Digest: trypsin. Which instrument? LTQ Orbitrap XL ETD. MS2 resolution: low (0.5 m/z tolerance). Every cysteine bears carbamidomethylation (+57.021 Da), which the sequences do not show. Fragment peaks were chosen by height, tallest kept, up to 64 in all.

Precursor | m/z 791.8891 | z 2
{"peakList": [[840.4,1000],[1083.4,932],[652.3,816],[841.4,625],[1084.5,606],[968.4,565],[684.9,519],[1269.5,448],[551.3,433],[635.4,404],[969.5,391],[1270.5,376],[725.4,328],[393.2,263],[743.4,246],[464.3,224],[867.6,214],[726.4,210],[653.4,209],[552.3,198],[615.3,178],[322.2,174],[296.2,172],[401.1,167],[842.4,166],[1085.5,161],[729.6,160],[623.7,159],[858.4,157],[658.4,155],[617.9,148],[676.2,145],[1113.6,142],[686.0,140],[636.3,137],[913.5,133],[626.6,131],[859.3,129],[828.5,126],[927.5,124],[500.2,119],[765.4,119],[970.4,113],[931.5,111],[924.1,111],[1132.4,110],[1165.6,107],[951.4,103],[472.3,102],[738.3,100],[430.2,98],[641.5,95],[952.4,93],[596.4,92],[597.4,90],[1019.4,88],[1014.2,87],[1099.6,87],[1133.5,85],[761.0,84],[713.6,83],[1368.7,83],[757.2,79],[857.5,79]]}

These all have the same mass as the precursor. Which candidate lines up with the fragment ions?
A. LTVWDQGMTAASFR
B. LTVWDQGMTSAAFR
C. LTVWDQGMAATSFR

Answer: B

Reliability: 99%
Fragment ions: 322.2 is y2, 393.2 is y3, 464.3 is y4, 551.3 is y5, 652.3 is y6, 840.4 is y8, 968.4 is y9, 1083.4 is y10, 1269.5 is y11, 635.4 is y11^2, 1368.7 is y12, 684.9 is y12^2, 500.2 is b4, 615.3 is b5, 743.4 is b6, 931.5 is b8, 951.4 is y9-NH3, 296.2 is b3-H2O, 725.4 is b6-H2O, 913.5 is b8-H2O, 472.3 is a4, 552.3 is y5 iso1, 653.4 is y6 iso1, 841.4 is y8 iso1, 969.5 is y9 iso1, 1084.5 is y10 iso1, 1270.5 is y11 iso1